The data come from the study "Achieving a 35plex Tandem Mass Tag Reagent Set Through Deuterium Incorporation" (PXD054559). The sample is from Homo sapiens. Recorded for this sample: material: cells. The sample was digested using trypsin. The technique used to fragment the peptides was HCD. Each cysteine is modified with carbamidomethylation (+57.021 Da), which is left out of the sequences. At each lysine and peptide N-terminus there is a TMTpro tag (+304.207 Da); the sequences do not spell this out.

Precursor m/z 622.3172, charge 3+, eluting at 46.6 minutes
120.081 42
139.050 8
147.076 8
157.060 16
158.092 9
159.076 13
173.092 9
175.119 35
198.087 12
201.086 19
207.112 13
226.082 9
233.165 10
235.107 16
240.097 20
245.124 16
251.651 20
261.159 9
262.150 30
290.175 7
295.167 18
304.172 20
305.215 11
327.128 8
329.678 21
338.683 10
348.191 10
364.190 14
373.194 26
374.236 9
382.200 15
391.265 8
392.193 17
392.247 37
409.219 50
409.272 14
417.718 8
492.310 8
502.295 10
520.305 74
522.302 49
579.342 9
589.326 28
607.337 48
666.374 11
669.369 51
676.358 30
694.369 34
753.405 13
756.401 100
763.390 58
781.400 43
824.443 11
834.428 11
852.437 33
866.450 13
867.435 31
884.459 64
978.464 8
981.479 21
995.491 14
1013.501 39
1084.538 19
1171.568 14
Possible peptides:
#1 SQSSSAEQSFLFSR (confidence 0.99)
Modifications: only the fixed ones; Formula: C74[13C]7H126N20[15N]2O28; Monoisotopic mass: 1863.9287 Da; Precursor mass error: +0.5 ppm; Explained intensity: 81%; Backbone bonds with an ion: 13 of 13; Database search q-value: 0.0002; Source protein: Mitotic spindle assembly checkpoint protein MAD1 (MAD1L1, Q9Y6D9); Residues: 482-495; Protein's organism: Homo sapiens; Precursor neutral mass: 1863.930 Da
Fragment assignments: 756.401 y6 | 520.305 b2 | 884.459 y7 | 763.390 b5-H2O | 669.369 y5 | 409.219 y3 | 522.302 y4 | 607.337 b3 | 781.400 b5 | 120.081 F immonium | 1013.501 y8 | 392.247 b1 | 175.119 y1 | 694.369 b4 | 852.437 b6 | 867.435 y7-NH3 | 676.358 b4-H2O | 262.150 y2 | 589.326 b3-H2O | 981.479 b7 | 201.086 internal-AE | 1084.538 y9 | 392.193 y3-NH3 | 235.107 internal-SF | 245.124 y2-NH3 | 995.491 y8-H2O | 1171.568 y10 | 866.450 y7-H2O | 207.112 internal-SF-CO | 753.405 a5 | 159.076 internal-SA | 834.428 b6-H2O | 305.215 intact tag | 824.443 a6 | 666.374 a4 | 233.165 internal-FL-CO | 502.295 b2-H2O | 348.191 internal-SFL | 261.159 internal-FL | 158.092 y1-NH3 | 173.092 internal-AE-CO | 579.342 a3 | 492.310 a2